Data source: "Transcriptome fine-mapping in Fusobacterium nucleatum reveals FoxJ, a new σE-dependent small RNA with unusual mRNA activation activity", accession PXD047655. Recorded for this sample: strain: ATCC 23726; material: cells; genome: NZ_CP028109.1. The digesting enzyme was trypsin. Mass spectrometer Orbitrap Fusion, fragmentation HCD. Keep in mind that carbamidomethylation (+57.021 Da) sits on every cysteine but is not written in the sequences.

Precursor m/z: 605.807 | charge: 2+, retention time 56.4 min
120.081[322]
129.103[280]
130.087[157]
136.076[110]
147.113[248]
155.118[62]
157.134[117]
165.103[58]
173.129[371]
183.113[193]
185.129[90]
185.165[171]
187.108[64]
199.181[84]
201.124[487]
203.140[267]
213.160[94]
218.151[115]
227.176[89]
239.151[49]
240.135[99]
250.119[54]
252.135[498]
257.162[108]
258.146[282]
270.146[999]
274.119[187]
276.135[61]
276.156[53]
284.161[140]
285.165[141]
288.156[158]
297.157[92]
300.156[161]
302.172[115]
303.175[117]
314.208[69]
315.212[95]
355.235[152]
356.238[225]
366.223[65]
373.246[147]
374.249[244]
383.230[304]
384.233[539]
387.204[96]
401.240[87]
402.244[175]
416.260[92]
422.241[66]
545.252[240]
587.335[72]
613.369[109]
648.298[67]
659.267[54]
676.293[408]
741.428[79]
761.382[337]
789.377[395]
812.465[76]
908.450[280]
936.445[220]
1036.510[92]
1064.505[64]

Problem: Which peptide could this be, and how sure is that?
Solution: RVCEMIFQK
Est. probability: 0.99

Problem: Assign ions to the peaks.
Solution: y1 147.11; y3 422.24; b4 545.25; b5 676.29; b6 789.38; b7 936.45; b8 1064.51; y1-H2O 129.10; y1-NH3 130.09; y2-H2O 257.16; y2-NH3 258.15; b2-NH3 239.15; b5-NH3 659.27; a5 648.30; a6 761.38; a7 908.45; a8 1036.51; imm. F 120.08

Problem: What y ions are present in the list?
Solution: y1 and y3.

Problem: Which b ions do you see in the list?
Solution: b4, b5, b6, b7 and b8.